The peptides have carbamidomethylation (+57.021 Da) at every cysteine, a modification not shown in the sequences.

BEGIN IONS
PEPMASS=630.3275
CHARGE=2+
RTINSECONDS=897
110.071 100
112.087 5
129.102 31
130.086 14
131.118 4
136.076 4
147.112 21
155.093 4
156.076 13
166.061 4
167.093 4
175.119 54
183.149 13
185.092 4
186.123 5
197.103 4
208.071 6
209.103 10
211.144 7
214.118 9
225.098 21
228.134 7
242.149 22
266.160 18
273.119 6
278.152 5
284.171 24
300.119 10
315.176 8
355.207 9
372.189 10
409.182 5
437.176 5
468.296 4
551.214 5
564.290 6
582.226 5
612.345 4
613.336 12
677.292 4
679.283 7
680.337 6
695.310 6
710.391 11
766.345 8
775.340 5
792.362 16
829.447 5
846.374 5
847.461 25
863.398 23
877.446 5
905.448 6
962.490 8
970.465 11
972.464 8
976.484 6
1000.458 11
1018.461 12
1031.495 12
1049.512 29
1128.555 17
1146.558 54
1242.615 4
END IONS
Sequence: LPSDHNQLAHK, 0.99
Chemical formula: C54H86N18O17 | Error: -1.1 ppm | Bonds covered: 8 of 10 | Source protein: Arp2/3 complex 34 kDa subunit (G4VMP1) | Residues: 102-112 | Organism: Schistosoma mansoni | Measured neutral mass: 1258.640 Da
Peak assignments: {"imm(H)": 110.071, "y10": 1146.558, "y1-18": 129.102, "y9": 1049.512, "y7": 847.461, "y2": 284.171, "internal QL": 242.149, "y1": 147.112, "y2-18": 266.160, "y10-18": 1128.555, "b7": 792.362, "y1-17": 130.086, "a2": 183.149, "y9-18": 1031.495, "y6": 710.391, "internal AH": 209.103, "internal PSD": 300.119, "y3": 355.207, "b2": 211.144, "internal PSDHNQ": 679.283, "b9": 976.484, "b8": 905.448, "a8": 877.446, "b7-17": 775.340, "internal PSDH": 437.176, "y4": 468.296, "internal PS": 185.092}

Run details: The sample was prepared from Schistosoma mansoni. The proteins underwent trypsin digestion.